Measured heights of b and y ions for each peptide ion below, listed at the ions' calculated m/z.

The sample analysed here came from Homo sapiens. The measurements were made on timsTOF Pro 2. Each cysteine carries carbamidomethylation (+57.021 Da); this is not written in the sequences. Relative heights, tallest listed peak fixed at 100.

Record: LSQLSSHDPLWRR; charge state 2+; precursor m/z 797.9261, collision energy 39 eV
329.182 37 b3
442.266 51 b4
529.298 49 b5
842.463 21 y6
979.522 34 y7
1066.554 23 y8
1153.586 100 y9
1266.670 29 y10

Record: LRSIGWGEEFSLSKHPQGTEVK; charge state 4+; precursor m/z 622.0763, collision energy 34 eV
246.181 30 y2
357.224 42 b3
379.706 100 y7^2
385.719 28 b7^2
448.235 37 y8^2
450.240 31 b8^2
470.309 18 b4
527.330 37 b5
533.293 35 y5
555.799 33 y10^2
612.341 70 y11^2
655.857 80 y12^2
661.352 35 y6
713.409 34 b6
729.391 42 y13^2
758.404 44 y7
770.431 21 b7
793.912 29 y14^2
858.434 41 y15^2
864.447 34 b15^2
886.944 27 y16^2
895.463 23 y8
899.473 26 b8
912.973 45 b16^2
1023.558 14 y9
1028.516 25 b9
1110.590 28 y10
1175.584 13 b10
1186.603 32 y21^2
1223.674 4 y11
1310.706 32 y12

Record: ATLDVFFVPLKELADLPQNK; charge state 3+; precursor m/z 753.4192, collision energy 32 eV
261.156 19 y2
357.693 73 y6^2
401.203 48 b4
486.267 41 y4
500.271 54 b5
578.322 60 y10^2
599.351 35 y5
647.340 63 b6
680.879 72 b12^2
683.390 99 y12^2
714.378 60 y6
732.925 86 y13^2
785.415 38 y7
794.408 42 b7
806.459 82 y14^2
830.453 60 b15^2
879.993 54 y15^2
893.477 27 b8
898.499 31 y8
929.527 35 y16^2
987.041 100 y17^2
1027.542 20 y9
1043.583 78 y18^2
1360.751 17 b12
1365.774 42 y12

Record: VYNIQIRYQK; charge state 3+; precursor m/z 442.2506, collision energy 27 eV
418.243 91 y6^2
474.785 78 y7^2
531.806 100 y8^2
594.336 48 y4
613.338 76 y9^2
707.420 48 y5
835.478 78 y6
948.562 33 y7
1062.605 30 y8

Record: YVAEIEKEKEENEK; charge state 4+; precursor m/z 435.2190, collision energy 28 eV
276.155 100 y2
334.176 46 b3
390.198 94 y3
517.262 96 y8^2
519.241 83 y4
576.303 41 b5
638.325 89 y10^2
648.284 34 y5
702.846 80 y11^2
738.365 41 y12^2
776.378 40 y6
905.421 62 y7
1033.516 65 y8
1090.578 51 b9

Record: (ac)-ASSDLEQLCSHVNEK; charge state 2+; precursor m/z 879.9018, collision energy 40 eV
288.119 24 b3
390.198 45 y3
403.146 100 b4
489.267 29 y4
516.230 50 b5
626.326 48 y5
645.273 28 b6
713.358 41 y6
773.331 24 b7
873.388 70 y7
886.415 33 b8
986.472 31 y8
1114.531 39 y9
1243.574 14 y10
1356.658 11 y11
1369.605 8 b12
1483.648 20 b13
1558.717 4 y13

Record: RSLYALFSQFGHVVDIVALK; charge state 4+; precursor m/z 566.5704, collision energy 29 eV
260.197 23 y2
260.648 34 b4^2
331.234 3 y3
352.708 32 b6^2
357.224 36 b3
430.302 7 y4
497.308 26 y9^2
520.288 51 b4
525.819 30 y10^2
533.788 35 b9^2
543.386 12 y5
591.325 84 b5
599.353 63 y11^2
658.413 22 y6
663.382 39 y12^2
704.362 30 b12^2
704.409 49 b6
706.898 100 y13^2
757.482 47 y7
780.433 66 y14^2
836.975 5 y15^2
851.477 9 b7
856.550 22 y8
872.493 19 y16^2
917.486 21 b16^2
938.509 6 b8
993.609 14 y9
1050.631 18 y10
1066.568 10 b9
1197.699 18 y11

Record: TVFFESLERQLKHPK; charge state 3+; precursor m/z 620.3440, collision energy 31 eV
244.166 20 y2
348.192 12 b3
381.224 11 y3
453.785 24 y7^2
495.260 16 b4
509.319 2 y4
574.849 18 y9^2
618.365 16 y10^2
682.886 27 y11^2
750.462 16 y6
756.420 39 y12^2
808.433 22 b13^2
829.954 100 y13^2
879.489 20 y14^2
906.563 9 y7

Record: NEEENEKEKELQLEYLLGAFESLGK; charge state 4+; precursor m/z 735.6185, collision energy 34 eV
244.093 78 b2
373.135 100 b3
404.250 55 y4
461.256 49 y9^2
502.178 37 b4
533.293 56 y5
599.329 32 y11^2
616.221 38 b5
680.361 72 y6
745.263 31 b6
750.844 75 b12^2
751.398 25 y7
784.422 38 y14^2
807.386 60 b13^2
808.420 68 y8
840.964 41 y15^2
871.908 63 b14^2
873.358 12 b7
921.504 27 y9
953.439 57 b15^2
1009.981 59 b16^2
1034.588 45 y10
1066.523 47 b17^2
1095.034 95 b18^2
1130.553 18 b19^2
1162.623 15 y20^2
1348.687 29 y23^2

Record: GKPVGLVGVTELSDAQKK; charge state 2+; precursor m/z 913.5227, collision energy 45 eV
474.303 79 y4
552.350 50 b6
651.419 89 b7
676.362 48 y6
708.440 43 b8
807.509 76 b9
918.489 55 y8
1019.537 100 y9
1175.627 77 y11
1274.695 72 y12
1543.869 65 y15

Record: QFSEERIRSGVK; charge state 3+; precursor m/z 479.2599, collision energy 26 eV
408.264 22 y7^2
445.722 20 b7^2
472.785 28 y8^2
537.307 26 y9^2
546.336 22 y5
580.823 100 y10^2
595.799 22 b10^2
645.333 42 b11^2
654.357 38 y11^2
659.420 2 y6
815.521 18 y7
890.437 22 b7

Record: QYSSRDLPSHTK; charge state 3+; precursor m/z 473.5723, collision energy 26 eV
248.160 60 y2
285.156 41 y5^2
341.698 27 y6^2
472.251 28 y4
520.778 61 y9^2
564.294 56 y10^2
569.304 37 y5
636.802 46 b11^2
645.826 100 y11^2
682.388 23 y6
797.415 26 y7
850.405 27 b7

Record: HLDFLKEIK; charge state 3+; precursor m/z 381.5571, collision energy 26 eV
260.197 62 y2
366.177 65 b3
389.239 51 y3
389.247 58 y6^2
513.246 81 b4
517.334 100 y4
626.330 58 b5
630.419 73 y5
892.514 87 y7

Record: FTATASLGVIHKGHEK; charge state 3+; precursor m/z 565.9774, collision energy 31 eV
249.123 6 b2
413.214 13 y3
421.208 15 b4
424.741 17 y7^2
470.236 10 y4
492.245 16 b5
502.785 13 y9^2
559.327 17 y10^2
579.277 12 b6
598.331 18 y5
602.844 38 y11^2
638.362 14 y12^2
688.886 38 y13^2
692.361 2 b7
724.404 100 y14^2
735.390 20 y6
749.383 18 b8
774.928 32 y15^2
775.410 19 b15^2
848.451 15 b9
848.474 24 y7
947.542 7 y8
1004.564 36 y9
1117.648 6 y10
1204.680 14 y11
1275.717 7 y12